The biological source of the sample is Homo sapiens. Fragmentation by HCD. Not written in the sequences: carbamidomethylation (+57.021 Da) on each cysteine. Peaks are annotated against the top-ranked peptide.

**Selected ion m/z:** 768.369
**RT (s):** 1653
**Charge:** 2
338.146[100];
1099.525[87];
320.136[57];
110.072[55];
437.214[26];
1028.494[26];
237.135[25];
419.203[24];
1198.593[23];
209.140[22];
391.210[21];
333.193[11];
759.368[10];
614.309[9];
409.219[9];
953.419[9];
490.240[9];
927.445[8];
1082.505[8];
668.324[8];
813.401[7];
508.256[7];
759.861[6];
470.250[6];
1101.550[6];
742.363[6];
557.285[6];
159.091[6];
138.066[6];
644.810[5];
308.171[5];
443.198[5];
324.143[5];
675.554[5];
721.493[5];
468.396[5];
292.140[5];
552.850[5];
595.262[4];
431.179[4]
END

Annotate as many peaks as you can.
338.146 → b3
1099.525 → y10
320.136 → b3-H2O
110.072 → Imm-H
437.214 → b4
1028.494 → y9
237.135 → HV internal
419.203 → b4-H2O
1198.593 → y11
209.140 → HV-CO internal
333.193 → y2
759.368 → precursor-H2O++
614.309 → y5
409.219 → a4
490.240 → b10++
927.445 → y8
1082.505 → y10-NH3
668.324 → y12++
813.401 → y7
508.256 → b5
759.861 → precursor-NH3++
470.250 → y3
742.363 → y6
557.285 → y4
159.091 → Imm-W
308.171 → AHV internal

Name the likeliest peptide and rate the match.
{"EAHVATNAQGSHWK": "high"}

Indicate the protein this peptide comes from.
Thyroid hormone receptor beta (THRB, P10828), residues 227 to 240.

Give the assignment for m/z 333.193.
The signal at m/z 333.193 corresponds to y2, namely the last 2 residues (WK), charge 1+.

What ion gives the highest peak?
The peak at m/z 338.146 is assigned to b3, which represents the first 3 residues (EAH), charge 1+.

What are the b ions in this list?
b3, b4, b5 and b10.